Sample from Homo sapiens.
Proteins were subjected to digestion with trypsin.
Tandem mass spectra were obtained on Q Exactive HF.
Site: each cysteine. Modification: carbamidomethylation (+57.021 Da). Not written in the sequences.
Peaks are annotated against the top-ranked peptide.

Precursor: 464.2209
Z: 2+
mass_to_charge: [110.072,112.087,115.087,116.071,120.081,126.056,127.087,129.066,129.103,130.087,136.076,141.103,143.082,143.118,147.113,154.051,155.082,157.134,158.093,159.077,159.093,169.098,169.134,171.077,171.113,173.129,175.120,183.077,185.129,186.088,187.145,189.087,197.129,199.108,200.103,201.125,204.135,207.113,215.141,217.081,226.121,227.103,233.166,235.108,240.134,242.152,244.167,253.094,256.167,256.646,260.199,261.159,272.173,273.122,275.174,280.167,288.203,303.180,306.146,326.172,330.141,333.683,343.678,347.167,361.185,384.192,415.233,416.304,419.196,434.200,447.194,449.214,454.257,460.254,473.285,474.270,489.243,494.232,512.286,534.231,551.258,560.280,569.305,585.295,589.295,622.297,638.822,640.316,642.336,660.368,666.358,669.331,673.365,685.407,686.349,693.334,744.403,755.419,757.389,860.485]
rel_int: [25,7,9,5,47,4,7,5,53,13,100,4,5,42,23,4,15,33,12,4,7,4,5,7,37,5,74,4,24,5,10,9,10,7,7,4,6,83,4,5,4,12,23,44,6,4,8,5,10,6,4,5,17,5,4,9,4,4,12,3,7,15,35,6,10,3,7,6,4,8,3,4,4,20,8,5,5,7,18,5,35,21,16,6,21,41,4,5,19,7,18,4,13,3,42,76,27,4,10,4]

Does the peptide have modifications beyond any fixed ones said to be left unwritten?
No modification to report.

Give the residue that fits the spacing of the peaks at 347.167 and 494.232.
The residue matching the gap of 147.065 is phenylalanine (F), residue mass 147.068.

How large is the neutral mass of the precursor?
The neutral mass is 926.427 Da, from (m/z − 1.00728) × 2.

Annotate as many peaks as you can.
{"136.076": "imm Y", "207.113": "a2", "693.334": "y7", "175.120": "y1", "120.081": "imm F", "235.108": "b2", "622.297": "y6", "551.258": "y5", "158.093": "y1-17", "306.146": "b3", "434.200": "b5", "494.232": "y4", "200.103": "internal AAG", "112.087": "imm R-17", "330.141": "y3-17", "347.167": "y3", "534.231": "y5-17", "273.122": "y2-17"}

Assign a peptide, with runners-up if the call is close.
AYAAGFGDR
P(correct): 99%
Runners-up: -

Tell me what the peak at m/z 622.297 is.
m/z 622.297 is y6: the last 6 residues (AGFGDR), charge 1+.